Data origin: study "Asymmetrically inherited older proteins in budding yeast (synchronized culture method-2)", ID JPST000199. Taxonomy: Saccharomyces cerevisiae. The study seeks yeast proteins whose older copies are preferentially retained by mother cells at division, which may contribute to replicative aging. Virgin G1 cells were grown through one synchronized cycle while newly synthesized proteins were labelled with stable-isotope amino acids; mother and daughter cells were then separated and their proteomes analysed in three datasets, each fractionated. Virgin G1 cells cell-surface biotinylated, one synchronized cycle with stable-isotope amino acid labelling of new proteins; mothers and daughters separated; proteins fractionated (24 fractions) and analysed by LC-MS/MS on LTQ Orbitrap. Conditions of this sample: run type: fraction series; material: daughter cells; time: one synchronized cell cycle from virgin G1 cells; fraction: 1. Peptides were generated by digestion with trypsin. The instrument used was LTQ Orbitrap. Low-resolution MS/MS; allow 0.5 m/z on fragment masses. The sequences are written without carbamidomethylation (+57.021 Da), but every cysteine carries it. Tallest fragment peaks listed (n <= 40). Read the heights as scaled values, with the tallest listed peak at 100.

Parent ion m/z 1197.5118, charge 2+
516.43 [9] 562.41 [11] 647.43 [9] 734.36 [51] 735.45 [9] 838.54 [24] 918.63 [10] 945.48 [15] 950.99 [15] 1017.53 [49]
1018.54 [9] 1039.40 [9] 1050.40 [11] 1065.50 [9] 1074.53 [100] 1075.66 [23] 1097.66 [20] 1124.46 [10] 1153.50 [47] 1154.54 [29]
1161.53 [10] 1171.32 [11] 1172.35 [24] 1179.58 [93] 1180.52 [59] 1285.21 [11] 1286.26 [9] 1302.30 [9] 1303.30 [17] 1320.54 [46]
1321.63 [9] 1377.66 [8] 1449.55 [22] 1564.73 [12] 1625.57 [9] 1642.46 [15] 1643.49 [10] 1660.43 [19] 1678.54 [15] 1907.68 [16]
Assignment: ISGNDNDNDEDMGPSVSMAVQAK
Estimated probability: 99%
PTMs: none
Calculated monoisotopic mass: 2393.0111 Da
Error: -0.9 ppm
Matched intensity: 59%
Cleavages seen: 11 of 22
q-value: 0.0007
Assigned peaks: 1074.53 y11, 734.36 y7, 1017.53 y10, 1320.54 y13, 1172.35 b11-NH3, 1075.66 y11 13C, 1449.55 y14, 1097.66 y21^2+, 1660.43 b16, 1303.30 b12-NH3, 1907.68 y18, 1678.54 y16, 1642.46 b16-H2O, 945.48 b9, 1564.73 y15, 1171.32 b11-H2O, 1643.49 b16-H2O 13C, 1018.54 y10 13C, 516.43 y5, 735.45 y7 13C, 1302.30 b12-H2O, 647.43 y6, 1321.63 y13 13C, 1377.66 b13